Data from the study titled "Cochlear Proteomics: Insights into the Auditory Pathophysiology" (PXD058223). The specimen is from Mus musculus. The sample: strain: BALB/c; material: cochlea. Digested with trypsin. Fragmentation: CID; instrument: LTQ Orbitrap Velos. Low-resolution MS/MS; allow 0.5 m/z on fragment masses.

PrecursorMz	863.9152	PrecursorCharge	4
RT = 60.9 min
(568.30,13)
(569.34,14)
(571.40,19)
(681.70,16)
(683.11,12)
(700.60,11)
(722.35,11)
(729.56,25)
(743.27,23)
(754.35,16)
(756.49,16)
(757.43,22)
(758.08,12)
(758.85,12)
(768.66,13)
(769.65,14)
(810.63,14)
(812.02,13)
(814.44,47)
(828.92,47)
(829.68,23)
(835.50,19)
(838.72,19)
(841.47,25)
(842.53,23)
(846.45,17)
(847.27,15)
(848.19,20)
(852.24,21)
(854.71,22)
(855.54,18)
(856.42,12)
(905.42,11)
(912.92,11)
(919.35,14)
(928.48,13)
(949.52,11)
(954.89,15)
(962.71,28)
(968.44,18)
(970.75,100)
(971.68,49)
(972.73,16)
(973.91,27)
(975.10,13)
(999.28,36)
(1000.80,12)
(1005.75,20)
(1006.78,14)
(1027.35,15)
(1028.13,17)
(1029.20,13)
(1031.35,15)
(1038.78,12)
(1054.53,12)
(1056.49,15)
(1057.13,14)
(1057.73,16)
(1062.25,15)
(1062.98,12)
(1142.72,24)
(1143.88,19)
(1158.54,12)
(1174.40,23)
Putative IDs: {"SLH[Carbamidomethyl]TLFGDKLC[Carbamidomethyl]AIPNLRENYGELADC[Carbamidomethyl]C[Carbamidomethyl]TK": "outside chance", "[Carbamidomethyl]-SLHTLFGDKLC[Carbamidomethyl]AIPNLRENYGELADC[Carbamidomethyl]C[Carbamidomethyl]TK": "outside chance", "SLHTLFGD[Carbamidomethyl]KLC[Carbamidomethyl]AIPNLRENYGELADC[Carbamidomethyl]C[Carbamidomethyl]TK": "outside chance"}
Localization is not certain.
Precursor neutral mass: 3451.632 Da
Peak assignments, assuming the first: 568.30 (y4), 683.11 (y5), 754.35 (y6), 756.49 (b6), 928.48 (b8), 970.75 (y16^2+), 1056.49 (b9), 1142.72 (y19^2+)